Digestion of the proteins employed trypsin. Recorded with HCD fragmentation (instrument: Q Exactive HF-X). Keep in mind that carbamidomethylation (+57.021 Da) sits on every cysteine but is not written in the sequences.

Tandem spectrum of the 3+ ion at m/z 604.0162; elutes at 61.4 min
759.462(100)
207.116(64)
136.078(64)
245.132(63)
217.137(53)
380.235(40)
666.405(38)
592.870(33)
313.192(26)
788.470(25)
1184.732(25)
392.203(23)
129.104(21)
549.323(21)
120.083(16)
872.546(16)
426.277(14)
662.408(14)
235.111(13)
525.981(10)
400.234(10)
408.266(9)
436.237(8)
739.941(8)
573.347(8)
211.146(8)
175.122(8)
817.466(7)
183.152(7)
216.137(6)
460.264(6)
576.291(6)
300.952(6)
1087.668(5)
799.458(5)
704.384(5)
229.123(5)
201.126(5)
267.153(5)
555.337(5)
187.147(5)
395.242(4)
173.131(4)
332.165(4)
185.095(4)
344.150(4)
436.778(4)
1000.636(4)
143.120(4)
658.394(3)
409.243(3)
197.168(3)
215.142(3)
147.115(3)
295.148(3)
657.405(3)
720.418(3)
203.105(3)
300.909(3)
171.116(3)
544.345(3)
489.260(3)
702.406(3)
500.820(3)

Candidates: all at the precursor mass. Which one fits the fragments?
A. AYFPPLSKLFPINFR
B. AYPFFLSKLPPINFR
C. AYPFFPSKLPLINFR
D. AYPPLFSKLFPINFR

Selected: C, AYPFFPSKLPLINFR. The counts of b and y ions that match are 7 for A, 10 for B, 18 for C and 7 for D.

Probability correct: 0.99
Marked peaks: 120.083 [immonium F] | 136.078 [immonium Y] | 175.122 [y1] | 183.152 [int. LP-CO] | 185.095 [int. PS] | 207.116 [a2] | 211.146 [int. LP] | 216.137 [int. SK] | 217.137 [int. PF-CO] | 235.111 [b2] | 245.132 [int. PF] | 267.153 [int. FF-CO] | 295.148 [int. FF] | 313.192 [int. PSK] | 332.165 [b3] | 380.235 [y6^2] | 392.203 [int. PFF] | 426.277 [int. PSKL] | 436.237 [y3] | 436.778 [y7^2] | 460.264 [int. FPSK] | 489.260 [int. PFFP] | 525.981 [y13^3] | 544.345 [y9^2] | 549.323 [y4] | 576.291 [int. PFFPS] | 592.870 [y10^2] | 657.405 [y11-H2O^2] | 662.408 [y5] | 666.405 [y11^2] | 704.384 [int. PFFPSK] | 739.941 [y12^2] | 759.462 [y6] | 788.470 [y13^2] | 872.546 [y7] | 1000.636 [y8] | 1087.668 [y9] | 1184.732 [y10]